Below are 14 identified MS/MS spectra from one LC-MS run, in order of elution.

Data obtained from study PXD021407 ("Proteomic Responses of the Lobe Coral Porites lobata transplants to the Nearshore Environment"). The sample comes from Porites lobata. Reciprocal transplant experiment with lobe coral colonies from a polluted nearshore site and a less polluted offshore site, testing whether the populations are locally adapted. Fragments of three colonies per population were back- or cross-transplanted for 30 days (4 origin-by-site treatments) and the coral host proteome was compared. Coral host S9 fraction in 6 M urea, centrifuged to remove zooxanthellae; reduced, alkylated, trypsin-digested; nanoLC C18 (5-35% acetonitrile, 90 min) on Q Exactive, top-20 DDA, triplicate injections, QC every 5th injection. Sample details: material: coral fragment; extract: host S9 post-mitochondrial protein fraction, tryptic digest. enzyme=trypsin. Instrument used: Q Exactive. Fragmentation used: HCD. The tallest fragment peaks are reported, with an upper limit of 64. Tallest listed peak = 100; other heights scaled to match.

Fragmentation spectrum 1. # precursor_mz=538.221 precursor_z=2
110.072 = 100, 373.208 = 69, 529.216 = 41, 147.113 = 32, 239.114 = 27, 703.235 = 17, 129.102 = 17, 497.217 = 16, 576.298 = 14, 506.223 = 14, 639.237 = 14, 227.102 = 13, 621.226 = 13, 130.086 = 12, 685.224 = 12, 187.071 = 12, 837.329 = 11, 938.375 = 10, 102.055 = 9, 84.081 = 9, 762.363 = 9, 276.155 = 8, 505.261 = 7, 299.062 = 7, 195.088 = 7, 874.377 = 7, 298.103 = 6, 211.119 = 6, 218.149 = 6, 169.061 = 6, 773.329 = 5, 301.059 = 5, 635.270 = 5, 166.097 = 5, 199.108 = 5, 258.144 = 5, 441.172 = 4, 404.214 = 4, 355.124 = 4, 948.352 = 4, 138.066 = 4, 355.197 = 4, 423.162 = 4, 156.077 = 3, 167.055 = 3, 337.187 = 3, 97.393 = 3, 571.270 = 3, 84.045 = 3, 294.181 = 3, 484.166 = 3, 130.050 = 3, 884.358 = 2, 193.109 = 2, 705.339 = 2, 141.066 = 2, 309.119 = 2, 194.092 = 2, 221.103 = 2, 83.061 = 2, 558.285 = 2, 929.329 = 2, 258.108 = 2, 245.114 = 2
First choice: HTSDM[Oxidation]DPEK (very high, 99%)
Identified fragments: 84.045 (E-H2O immonium); 84.081 (K-NH3 immonium); 102.055 (E immonium); 110.072 (H immonium); 129.102 (y_1-H2O); 130.086 (y_1-NH3); 147.113 (y_1); 199.108 (internal PE-CO); 211.119 (a_2); 221.103 (b_2-H2O); 227.102 (internal PE); 239.114 (b_2); 258.144 (y_2-H2O); 276.155 (y_2); 355.197 (y_3-H2O); 373.208 (y_3); 423.162 (b_4-H2O); 441.172 (b_4); 506.223 (precursor-CH4SO^2); 529.216 (precursor-H2O^2); 571.270 (y_5-CH4SO); 635.270 (y_5); 639.237 (b_6-CH4SO); 685.224 (b_6-H2O); 703.235 (b_6); 773.329 (y_7-CH4SO); 837.329 (y_7); 874.377 (y_8-CH4SO); 929.329 (b_8); 938.375 (y_8)

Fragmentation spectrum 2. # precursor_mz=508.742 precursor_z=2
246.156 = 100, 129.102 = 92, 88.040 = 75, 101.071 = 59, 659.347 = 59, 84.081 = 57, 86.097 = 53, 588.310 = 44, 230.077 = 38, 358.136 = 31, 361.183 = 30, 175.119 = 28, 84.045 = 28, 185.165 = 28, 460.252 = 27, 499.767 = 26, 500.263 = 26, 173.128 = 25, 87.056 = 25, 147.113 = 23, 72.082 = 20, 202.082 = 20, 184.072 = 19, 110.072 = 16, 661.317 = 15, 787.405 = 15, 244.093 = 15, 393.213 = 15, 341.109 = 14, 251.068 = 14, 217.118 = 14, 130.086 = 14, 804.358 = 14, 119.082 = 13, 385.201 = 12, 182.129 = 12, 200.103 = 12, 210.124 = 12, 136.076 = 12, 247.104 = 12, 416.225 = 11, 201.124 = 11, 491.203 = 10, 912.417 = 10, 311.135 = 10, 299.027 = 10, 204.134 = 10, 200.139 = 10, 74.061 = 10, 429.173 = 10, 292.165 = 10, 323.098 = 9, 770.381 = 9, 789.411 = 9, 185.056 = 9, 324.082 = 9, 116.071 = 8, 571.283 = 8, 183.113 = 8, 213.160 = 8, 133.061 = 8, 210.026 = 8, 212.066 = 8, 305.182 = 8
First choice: NDQAQVDAR (very high, 99%)
Identified fragments: 72.082 (V immonium); 84.045 (Q-NH3 immonium); 87.056 (a_1); 88.040 (D immonium); 101.071 (Q immonium); 175.119 (y_1); 202.082 (a_2); 212.066 (b_2-H2O); 230.077 (b_2); 246.156 (y_2); 341.109 (b_3-NH3); 358.136 (b_3); 361.183 (y_3); 385.201 (y_7-H2O^2); 429.173 (b_4); 460.252 (y_4); 571.283 (y_5-NH3); 588.310 (y_5); 659.347 (y_6); 770.381 (y_7-NH3); 787.405 (y_7)

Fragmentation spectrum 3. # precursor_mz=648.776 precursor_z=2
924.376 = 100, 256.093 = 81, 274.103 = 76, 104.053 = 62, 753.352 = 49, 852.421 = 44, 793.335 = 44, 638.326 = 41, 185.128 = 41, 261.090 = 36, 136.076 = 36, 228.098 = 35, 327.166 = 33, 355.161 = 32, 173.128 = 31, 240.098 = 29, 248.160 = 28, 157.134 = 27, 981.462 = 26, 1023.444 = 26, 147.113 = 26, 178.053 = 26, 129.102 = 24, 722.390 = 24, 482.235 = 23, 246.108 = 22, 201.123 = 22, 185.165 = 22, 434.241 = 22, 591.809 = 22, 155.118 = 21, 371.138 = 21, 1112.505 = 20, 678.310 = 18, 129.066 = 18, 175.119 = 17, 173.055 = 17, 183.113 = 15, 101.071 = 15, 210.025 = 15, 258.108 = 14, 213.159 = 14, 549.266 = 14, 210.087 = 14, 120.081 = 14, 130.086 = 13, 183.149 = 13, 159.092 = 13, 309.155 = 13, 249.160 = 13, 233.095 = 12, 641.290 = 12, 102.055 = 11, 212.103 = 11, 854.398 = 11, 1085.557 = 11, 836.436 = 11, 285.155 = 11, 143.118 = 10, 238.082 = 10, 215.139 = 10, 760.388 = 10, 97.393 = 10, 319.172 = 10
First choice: DGTVMDEDWTK (very high, 99%)
Identified fragments: 102.055 (E immonium); 104.053 (M immonium); 129.102 (y_1-H2O); 130.086 (y_1-NH3); 147.113 (y_1); 159.092 (W immonium); 173.055 (b_2); 246.108 (a_3); 248.160 (y_2); 256.093 (b_3-H2O); 274.103 (b_3); 355.161 (b_4-H2O); 434.241 (y_3); 549.266 (y_4); 678.310 (y_5); 793.335 (y_6); 924.376 (y_7); 1023.444 (y_8)

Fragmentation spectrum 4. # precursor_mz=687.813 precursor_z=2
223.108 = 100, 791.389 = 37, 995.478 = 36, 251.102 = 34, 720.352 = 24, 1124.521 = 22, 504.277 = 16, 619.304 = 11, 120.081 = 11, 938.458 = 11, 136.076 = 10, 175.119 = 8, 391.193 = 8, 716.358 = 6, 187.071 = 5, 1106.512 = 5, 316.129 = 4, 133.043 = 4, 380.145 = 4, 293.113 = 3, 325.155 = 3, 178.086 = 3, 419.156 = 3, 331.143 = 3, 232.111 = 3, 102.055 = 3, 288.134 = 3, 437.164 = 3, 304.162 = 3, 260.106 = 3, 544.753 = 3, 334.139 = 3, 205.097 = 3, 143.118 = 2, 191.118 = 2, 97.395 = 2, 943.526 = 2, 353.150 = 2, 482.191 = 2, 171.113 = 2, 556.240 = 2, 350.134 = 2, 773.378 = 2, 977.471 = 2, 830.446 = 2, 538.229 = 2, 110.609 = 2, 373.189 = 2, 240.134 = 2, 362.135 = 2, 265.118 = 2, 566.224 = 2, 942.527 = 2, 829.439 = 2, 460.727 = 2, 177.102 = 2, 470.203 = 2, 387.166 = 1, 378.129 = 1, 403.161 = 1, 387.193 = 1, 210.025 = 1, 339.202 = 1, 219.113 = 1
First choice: SYEGFATDLSER (very high, 99%)
Identified fragments: 102.055 (E immonium); 120.081 (F immonium); 136.076 (Y immonium); 175.119 (y_1); 177.102 (internal GF-CO); 187.071 (internal EG); 191.118 (internal FA-CO); 205.097 (internal GF); 219.113 (internal FA); 223.108 (a_2); 251.102 (b_2); 265.118 (internal YE-CO); 293.113 (internal YE); 304.162 (y_2); 316.129 (internal EGF-H2O); 334.139 (internal EGF); 350.134 (internal YEG); 362.135 (b_3-H2O); 380.145 (b_3); 387.193 (y_7-H2O^2); 391.193 (y_3); 419.156 (b_4-H2O); 437.164 (b_4); 460.727 (y_8-H2O^2); 504.277 (y_4); 566.224 (b_5-H2O); 619.304 (y_5); 720.352 (y_6); 773.378 (y_7-H2O); 791.389 (y_7); 938.458 (y_8); 977.471 (y_9-H2O); 995.478 (y_9); 1106.512 (y_10-H2O); 1124.521 (y_10)
Probably mixed in: AVC[Carbamidomethyl]VLLPNGSDVK [z=2] - 171.113 (b_2); 331.143 (b_3); 716.358 (y_7); 829.439 (y_8); 942.527 (y_9)

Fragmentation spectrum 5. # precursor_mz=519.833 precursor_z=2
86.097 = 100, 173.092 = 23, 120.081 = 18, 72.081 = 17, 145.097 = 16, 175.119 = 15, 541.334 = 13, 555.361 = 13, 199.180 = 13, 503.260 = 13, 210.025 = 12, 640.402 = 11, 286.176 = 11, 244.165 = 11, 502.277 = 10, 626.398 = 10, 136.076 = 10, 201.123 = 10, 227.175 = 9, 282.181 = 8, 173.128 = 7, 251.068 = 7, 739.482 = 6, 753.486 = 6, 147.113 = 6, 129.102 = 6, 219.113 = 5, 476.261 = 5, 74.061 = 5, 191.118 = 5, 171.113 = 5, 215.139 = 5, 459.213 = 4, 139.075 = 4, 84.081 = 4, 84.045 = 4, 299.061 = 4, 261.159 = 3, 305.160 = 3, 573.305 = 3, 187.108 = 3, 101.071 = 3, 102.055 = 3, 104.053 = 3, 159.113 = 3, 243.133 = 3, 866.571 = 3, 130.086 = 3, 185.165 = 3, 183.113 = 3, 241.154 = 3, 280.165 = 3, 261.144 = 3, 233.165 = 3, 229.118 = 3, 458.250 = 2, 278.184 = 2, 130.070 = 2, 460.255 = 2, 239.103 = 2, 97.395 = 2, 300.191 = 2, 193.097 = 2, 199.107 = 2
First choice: TALIVPSLPK (very high, 99%)
Identified fragments: 72.081 (V immonium); 74.061 (a_1); 84.081 (K-NH3 immonium); 86.097 (L/I immonium); 129.102 (y_1-H2O); 130.086 (y_1-NH3); 145.097 (a_2); 147.113 (y_1); 173.092 (b_2); 173.128 (internal SL-CO); 183.113 (internal SL-H2O); 199.180 (internal LI-CO); 201.123 (internal SL); 227.175 (internal LI); 244.165 (y_2); 286.176 (b_3); 541.334 (y_5); 640.402 (y_6); 753.486 (y_7); 866.571 (y_8)

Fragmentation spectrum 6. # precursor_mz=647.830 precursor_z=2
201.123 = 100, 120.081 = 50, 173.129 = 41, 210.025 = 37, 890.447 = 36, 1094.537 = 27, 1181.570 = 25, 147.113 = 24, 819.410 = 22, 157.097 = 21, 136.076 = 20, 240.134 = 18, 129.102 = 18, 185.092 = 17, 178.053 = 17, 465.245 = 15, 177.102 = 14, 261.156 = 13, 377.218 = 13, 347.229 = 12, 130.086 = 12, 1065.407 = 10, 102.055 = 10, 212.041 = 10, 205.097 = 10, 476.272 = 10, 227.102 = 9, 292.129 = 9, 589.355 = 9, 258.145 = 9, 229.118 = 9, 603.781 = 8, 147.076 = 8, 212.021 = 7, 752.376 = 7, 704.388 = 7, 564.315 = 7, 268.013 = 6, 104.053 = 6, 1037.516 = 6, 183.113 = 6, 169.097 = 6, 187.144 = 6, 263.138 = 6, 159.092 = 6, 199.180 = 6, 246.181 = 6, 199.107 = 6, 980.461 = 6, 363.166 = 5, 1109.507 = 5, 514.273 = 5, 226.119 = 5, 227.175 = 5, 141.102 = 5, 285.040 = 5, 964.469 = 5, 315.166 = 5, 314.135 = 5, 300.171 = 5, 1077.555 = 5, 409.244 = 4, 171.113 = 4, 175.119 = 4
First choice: ISGFADDIESLK (very high, 99%)
Identified fragments: 102.055 (E immonium); 120.081 (F immonium); 129.102 (y_1-H2O); 130.086 (y_1-NH3); 147.113 (y_1); 173.129 (a_2); 177.102 (internal GF-CO); 183.113 (b_2-H2O); 201.123 (b_2); 205.097 (internal GF); 229.118 (internal DI); 240.134 (b_3-H2O); 258.145 (b_3); 292.129 (internal SGF); 347.229 (y_3); 363.166 (internal SGFA); 476.272 (y_4); 589.355 (y_5); 704.388 (y_6); 819.410 (y_7); 890.447 (y_8); 1037.516 (y_9); 1094.537 (y_10); 1181.570 (y_11)

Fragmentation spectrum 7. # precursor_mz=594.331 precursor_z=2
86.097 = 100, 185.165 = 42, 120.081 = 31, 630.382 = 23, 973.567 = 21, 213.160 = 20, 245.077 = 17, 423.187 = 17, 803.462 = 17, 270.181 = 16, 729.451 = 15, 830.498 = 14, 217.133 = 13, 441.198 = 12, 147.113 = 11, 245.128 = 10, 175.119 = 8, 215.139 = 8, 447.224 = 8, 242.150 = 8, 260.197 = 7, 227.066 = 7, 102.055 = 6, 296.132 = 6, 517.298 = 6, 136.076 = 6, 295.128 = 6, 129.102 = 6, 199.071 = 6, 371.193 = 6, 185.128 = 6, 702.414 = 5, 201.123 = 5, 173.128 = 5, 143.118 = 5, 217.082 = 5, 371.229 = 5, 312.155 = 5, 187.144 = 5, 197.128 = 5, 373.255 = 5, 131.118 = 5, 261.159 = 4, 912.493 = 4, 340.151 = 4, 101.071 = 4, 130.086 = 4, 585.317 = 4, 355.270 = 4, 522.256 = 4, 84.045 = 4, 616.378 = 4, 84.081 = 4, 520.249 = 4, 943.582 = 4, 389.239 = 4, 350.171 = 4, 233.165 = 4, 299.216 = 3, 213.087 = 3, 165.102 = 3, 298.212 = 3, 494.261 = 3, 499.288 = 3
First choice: EDLTVLQELK (very high, 99%)
Identified fragments: 84.045 (E-H2O immonium); 84.081 (K-NH3 immonium); 86.097 (L/I immonium); 101.071 (Q immonium); 102.055 (a_1); 129.102 (y_1-H2O); 130.086 (y_1-NH3); 147.113 (y_1); 173.128 (internal TV-CO); 185.165 (internal VL-CO); 187.144 (internal LT-CO); 197.128 (internal LT-H2O); 201.123 (internal TV); 213.160 (internal VL); 215.139 (internal LT); 217.082 (a_2); 227.066 (b_2-H2O); 242.150 (internal LQ); 245.077 (b_2); 260.197 (y_2); 340.151 (b_3-H2O); 371.193 (internal LQE); 371.229 (y_3-H2O); 389.239 (y_3); 441.198 (b_4-H2O); 499.288 (y_4-H2O); 517.298 (y_4); 630.382 (y_5); 729.451 (y_6); 830.498 (y_7); 943.582 (y_8)

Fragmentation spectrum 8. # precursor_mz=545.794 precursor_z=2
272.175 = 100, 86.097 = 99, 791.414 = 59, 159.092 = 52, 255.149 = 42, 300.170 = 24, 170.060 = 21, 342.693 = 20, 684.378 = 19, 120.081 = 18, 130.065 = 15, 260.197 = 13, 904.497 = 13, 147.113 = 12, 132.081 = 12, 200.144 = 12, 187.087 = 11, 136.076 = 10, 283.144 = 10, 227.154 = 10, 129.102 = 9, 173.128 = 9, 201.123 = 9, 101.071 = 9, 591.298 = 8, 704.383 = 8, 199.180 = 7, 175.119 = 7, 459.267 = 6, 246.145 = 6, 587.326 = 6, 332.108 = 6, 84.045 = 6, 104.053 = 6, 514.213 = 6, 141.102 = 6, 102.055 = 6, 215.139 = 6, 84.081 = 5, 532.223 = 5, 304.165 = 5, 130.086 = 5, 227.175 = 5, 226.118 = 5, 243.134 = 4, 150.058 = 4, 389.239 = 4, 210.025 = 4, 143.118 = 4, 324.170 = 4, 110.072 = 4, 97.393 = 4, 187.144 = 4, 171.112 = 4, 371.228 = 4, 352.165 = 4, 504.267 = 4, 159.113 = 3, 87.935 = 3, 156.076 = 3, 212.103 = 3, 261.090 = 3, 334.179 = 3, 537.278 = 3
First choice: WISLSDELK (very high, 99%)
Identified fragments: 84.045 (E-H2O immonium); 84.081 (K-NH3 immonium); 86.097 (L/I immonium); 102.055 (E immonium); 129.102 (y_1-H2O); 130.086 (y_1-NH3); 147.113 (y_1); 159.092 (W immonium); 173.128 (internal IS-CO); 201.123 (internal IS); 215.139 (internal EL-CO); 243.134 (internal EL); 260.197 (y_2); 272.175 (a_2); 300.170 (b_2); 332.108 (internal SDE); 371.228 (y_3-H2O); 389.239 (y_3); 504.267 (y_4); 537.278 (precursor-NH3^2); 591.298 (y_5); 704.383 (y_6); 791.414 (y_7); 904.497 (y_8)

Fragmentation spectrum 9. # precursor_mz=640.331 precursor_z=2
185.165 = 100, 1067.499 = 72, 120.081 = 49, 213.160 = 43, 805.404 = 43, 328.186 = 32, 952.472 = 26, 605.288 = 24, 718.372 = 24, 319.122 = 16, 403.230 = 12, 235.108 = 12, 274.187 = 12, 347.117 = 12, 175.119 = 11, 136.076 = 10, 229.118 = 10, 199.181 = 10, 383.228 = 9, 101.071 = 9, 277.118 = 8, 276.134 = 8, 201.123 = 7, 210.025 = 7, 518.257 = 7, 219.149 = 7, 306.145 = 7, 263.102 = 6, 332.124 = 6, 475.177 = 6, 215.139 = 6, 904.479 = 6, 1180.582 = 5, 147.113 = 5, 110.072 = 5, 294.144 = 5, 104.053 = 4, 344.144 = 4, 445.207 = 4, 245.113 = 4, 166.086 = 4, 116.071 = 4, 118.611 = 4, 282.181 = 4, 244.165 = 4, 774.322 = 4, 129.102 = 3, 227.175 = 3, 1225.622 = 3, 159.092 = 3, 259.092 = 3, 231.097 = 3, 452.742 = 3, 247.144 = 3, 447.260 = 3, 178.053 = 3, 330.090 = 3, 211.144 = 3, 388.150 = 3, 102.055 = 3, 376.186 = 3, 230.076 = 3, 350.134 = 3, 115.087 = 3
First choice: VLDFSLSDEVR (very high, 99%)
Identified fragments: 102.055 (E immonium); 120.081 (F immonium); 175.119 (y_1); 185.165 (a_2); 201.123 (internal SL); 213.160 (b_2); 229.118 (internal LD); 235.108 (internal FS); 263.102 (internal DF); 274.187 (y_2); 294.144 (y_5-H2O^2); 328.186 (b_3); 332.124 (internal DFS-H2O); 344.144 (internal DEV); 350.134 (internal DFS); 376.186 (internal LDF); 403.230 (y_3); 518.257 (y_4); 605.288 (y_5); 718.372 (y_6); 805.404 (y_7); 952.472 (y_8); 1067.499 (y_9); 1180.582 (y_10)

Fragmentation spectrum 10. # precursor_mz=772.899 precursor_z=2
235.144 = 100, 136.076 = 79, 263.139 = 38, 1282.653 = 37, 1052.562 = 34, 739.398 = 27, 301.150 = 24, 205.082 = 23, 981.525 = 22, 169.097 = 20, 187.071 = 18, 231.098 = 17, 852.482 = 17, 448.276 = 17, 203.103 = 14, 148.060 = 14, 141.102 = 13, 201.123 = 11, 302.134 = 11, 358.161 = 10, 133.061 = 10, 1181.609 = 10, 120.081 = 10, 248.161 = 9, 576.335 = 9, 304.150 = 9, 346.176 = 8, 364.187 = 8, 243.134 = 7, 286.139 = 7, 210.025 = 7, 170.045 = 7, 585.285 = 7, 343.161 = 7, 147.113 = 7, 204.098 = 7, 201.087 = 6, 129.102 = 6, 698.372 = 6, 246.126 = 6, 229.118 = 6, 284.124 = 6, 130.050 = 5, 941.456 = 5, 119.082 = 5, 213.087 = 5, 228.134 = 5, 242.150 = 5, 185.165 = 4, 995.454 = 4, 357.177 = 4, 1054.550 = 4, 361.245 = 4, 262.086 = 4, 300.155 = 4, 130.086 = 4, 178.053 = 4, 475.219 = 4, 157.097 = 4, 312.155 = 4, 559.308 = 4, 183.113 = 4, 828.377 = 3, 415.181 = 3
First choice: YVTEAELYQSLTK (very high, 99%)
Identified fragments: 129.102 (y_1-H2O); 130.086 (y_1-NH3); 136.076 (Y immonium); 147.113 (y_1); 183.113 (internal VT-H2O); 201.087 (internal EA); 201.123 (internal VT); 203.103 (internal TE-CO); 213.087 (internal TE-H2O); 231.098 (internal TE); 235.144 (a_2); 243.134 (internal EL); 248.161 (y_2); 263.139 (b_2); 284.124 (internal TEA-H2O); 302.134 (internal TEA); 346.176 (b_3-H2O); 361.245 (y_3); 364.187 (b_3); 448.276 (y_4); 475.219 (b_4-H2O); 559.308 (y_5-NH3); 576.335 (y_5); 739.398 (y_6); 852.482 (y_7); 981.525 (y_8); 1052.562 (y_9); 1181.609 (y_10); 1282.653 (y_11)

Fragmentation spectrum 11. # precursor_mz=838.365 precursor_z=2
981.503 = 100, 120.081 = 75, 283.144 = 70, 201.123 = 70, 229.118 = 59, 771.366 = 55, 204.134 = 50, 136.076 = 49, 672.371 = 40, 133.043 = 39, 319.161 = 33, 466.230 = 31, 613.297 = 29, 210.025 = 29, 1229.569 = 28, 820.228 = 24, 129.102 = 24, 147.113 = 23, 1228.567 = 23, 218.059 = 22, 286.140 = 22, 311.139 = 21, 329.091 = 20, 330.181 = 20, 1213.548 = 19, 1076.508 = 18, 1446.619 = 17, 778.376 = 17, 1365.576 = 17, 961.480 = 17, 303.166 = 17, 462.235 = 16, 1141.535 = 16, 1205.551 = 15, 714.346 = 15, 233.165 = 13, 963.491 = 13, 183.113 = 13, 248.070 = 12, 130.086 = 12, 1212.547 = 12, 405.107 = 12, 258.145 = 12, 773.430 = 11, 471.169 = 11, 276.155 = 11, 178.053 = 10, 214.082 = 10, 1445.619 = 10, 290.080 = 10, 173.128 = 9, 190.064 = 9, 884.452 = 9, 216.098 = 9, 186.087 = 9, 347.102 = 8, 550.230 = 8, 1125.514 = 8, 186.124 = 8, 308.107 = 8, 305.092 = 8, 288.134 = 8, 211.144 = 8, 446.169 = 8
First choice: YFC[Carbamidomethyl]EDGMTPLWEK (high, 90%)
Identified fragments: 120.081 (F immonium); 129.102 (y_1-H2O); 130.086 (y_1-NH3); 133.043 (C(cam) immonium); 136.076 (Y immonium); 147.113 (y_1); 258.145 (y_2-H2O); 276.155 (y_2); 283.144 (a_2); 311.139 (b_2); 405.107 (internal C[Carbamidomethyl]ED); 462.235 (y_3); 471.169 (b_3); 672.371 (y_5); 961.480 (y_8); 1076.508 (y_9); 1205.551 (y_10); 1365.576 (y_11)

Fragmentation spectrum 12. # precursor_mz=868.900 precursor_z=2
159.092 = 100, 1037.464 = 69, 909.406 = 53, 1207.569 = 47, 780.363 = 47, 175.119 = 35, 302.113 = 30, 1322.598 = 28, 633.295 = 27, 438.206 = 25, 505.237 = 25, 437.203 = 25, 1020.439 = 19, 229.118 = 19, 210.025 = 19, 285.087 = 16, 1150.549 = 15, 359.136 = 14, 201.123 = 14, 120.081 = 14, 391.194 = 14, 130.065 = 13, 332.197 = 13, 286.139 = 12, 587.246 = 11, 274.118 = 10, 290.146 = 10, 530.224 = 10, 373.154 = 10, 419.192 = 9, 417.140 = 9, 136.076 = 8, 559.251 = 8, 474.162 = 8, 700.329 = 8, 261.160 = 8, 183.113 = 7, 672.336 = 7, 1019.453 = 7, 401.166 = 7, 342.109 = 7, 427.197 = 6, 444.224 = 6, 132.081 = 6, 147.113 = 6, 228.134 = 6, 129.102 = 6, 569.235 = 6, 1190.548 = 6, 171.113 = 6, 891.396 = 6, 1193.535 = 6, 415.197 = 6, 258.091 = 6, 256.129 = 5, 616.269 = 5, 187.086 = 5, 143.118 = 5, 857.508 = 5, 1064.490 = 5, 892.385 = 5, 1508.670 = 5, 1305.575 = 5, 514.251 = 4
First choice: LDWDGLQEFQNTDR (very high, 99%)
Identified fragments: 120.081 (F immonium); 143.118 (internal GL-CO); 159.092 (W immonium); 171.113 (internal GL); 175.119 (y_1); 201.123 (a_2); 229.118 (b_2); 274.118 (internal DW-CO); 286.139 (internal DGL); 290.146 (y_2); 302.113 (internal DW); 359.136 (internal WDG); 391.194 (y_3); 415.197 (b_3); 417.140 (internal DWD); 474.162 (internal DWDG); 505.237 (y_4); 530.224 (b_4); 559.251 (a_5); 569.235 (b_5-H2O); 587.246 (b_5); 616.269 (y_5-NH3); 633.295 (y_5); 672.336 (a_6); 700.329 (b_6); 780.363 (y_6); 891.396 (y_7-H2O); 892.385 (y_7-NH3); 909.406 (y_7); 1019.453 (y_8-H2O); 1020.439 (y_8-NH3); 1037.464 (y_8); 1150.549 (y_9); 1190.548 (y_10-NH3); 1207.569 (y_10); 1305.575 (y_11-NH3); 1322.598 (y_11); 1508.670 (y_12)

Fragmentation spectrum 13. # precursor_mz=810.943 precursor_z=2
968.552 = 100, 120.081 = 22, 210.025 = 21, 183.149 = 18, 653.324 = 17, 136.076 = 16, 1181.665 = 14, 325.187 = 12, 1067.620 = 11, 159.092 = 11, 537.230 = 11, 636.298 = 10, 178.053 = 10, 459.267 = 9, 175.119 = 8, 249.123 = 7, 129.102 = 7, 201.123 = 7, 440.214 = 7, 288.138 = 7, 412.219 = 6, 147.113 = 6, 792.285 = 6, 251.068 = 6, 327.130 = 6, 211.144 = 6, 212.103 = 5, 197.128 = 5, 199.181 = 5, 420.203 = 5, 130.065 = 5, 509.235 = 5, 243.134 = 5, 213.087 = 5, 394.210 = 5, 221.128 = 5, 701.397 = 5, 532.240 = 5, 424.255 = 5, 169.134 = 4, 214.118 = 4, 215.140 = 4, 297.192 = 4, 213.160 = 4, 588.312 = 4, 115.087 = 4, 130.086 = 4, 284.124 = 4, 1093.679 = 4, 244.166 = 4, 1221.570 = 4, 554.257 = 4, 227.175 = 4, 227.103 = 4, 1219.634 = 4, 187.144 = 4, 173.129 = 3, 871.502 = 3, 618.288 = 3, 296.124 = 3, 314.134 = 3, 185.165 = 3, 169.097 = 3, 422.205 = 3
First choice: DGGPINVPGLIEGLNR (very high, 99%)
Identified fragments: 169.134 (internal VP-CO); 175.119 (y_1); 183.149 (internal PI-CO); 197.128 (internal VP); 199.181 (internal LI-CO); 211.144 (internal PI); 212.103 (internal GGP); 214.118 (internal NV); 215.140 (internal IE-CO); 227.175 (internal LI); 243.134 (internal IE); 325.187 (internal PIN); 327.130 (b_4); 412.219 (a_5); 422.205 (b_5-H2O); 424.255 (internal PINV); 440.214 (b_5); 459.267 (y_4); 537.230 (b_6-NH3); 554.257 (b_6); 588.312 (y_5); 636.298 (b_7-NH3); 653.324 (b_7); 701.397 (y_6); 871.502 (y_8); 968.552 (y_9); 1067.620 (y_10); 1181.665 (y_11); 1219.634 (b_13)

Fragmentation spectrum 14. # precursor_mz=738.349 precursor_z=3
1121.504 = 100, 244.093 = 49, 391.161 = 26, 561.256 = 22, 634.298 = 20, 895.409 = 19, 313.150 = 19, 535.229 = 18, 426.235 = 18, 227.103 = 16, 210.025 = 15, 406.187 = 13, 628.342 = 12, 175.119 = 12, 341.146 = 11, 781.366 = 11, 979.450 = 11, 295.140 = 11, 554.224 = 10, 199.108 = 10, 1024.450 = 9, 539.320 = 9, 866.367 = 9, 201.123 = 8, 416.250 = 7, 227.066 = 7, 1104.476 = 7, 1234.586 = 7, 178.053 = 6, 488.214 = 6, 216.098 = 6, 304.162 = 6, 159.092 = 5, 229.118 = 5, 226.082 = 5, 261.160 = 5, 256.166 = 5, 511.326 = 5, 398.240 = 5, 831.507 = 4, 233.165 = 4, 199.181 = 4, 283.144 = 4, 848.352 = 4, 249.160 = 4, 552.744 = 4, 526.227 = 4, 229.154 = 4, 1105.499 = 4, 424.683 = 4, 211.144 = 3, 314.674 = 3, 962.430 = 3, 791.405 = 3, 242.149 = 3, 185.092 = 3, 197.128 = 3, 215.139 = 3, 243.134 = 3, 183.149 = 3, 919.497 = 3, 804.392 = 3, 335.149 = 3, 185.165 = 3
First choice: DQFYPSQLLPENFVEAC[Carbamidomethyl]R (very high, 99%)
Identified fragments: 175.119 (y_1); 183.149 (internal LP-CO); 185.092 (internal PS); 199.108 (internal PE-CO); 201.123 (internal VE-CO); 211.144 (internal LP); 216.098 (a_2); 226.082 (b_2-H2O); 227.066 (b_2-NH3); 227.103 (internal PE); 229.118 (internal VE); 242.149 (internal QL); 244.093 (b_2); 295.140 (internal PSQ-H2O); 313.150 (internal PSQ); 335.149 (y_2); 341.146 (internal PEN); 391.161 (b_3); 406.187 (y_3); 426.235 (internal PSQL); 488.214 (internal PENF); 526.227 (a_4); 535.229 (y_4); 539.320 (internal PSQLL); 552.744 (y_9-NH3^2); 554.224 (b_4); 561.256 (y_9^2); 634.298 (y_5); 781.366 (y_6); 848.352 (b_7-H2O); 866.367 (b_7); 895.409 (y_7); 962.430 (b_8-NH3); 979.450 (b_8); 1024.450 (y_8); 1104.476 (y_9-NH3); 1121.504 (y_9); 1234.586 (y_10)